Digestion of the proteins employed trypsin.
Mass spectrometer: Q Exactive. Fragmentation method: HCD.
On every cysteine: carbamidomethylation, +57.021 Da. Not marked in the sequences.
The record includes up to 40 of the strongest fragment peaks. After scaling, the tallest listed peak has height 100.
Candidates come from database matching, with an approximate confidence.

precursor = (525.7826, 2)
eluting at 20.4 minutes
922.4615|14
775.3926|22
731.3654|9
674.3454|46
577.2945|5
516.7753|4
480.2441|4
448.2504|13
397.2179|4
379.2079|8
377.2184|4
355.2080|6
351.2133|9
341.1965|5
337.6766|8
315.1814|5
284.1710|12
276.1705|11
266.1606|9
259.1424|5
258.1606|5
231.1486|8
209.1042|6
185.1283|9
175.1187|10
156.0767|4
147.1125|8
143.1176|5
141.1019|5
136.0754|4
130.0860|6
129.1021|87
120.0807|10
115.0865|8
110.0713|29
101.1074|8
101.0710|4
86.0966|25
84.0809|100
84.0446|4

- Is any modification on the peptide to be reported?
  Negative.

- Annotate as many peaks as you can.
  175.1187 (y1 +R) | 448.2504 (y4 +SVS) | 577.2945 (y5 +E) | 674.3454 (y6 +P) | 337.6766 (y6 2+) | 775.3926 (y7 +T) | 922.4615 (y8 +F) | 276.1705 (b2 +KF) | 377.2184 (b3 +T) | 258.1606 (b2-H2O) | 259.1424 (b2-NH3) | 101.1074 (a1) | 516.7753 (parent-H2O 2+) | 84.0446 (Imm-E-H2O) | 84.0809 (Imm-K-NH3) | 120.0807 (Imm-F)

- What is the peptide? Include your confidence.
  KFTPESVSR, 99%

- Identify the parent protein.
  Transcriptional regulatory protein RcsB (rcsB, P69409), residues 128 to 136.

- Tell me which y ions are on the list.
  y1, y4, y5, y6, y7 and y8.

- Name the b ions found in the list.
  b2 and b3.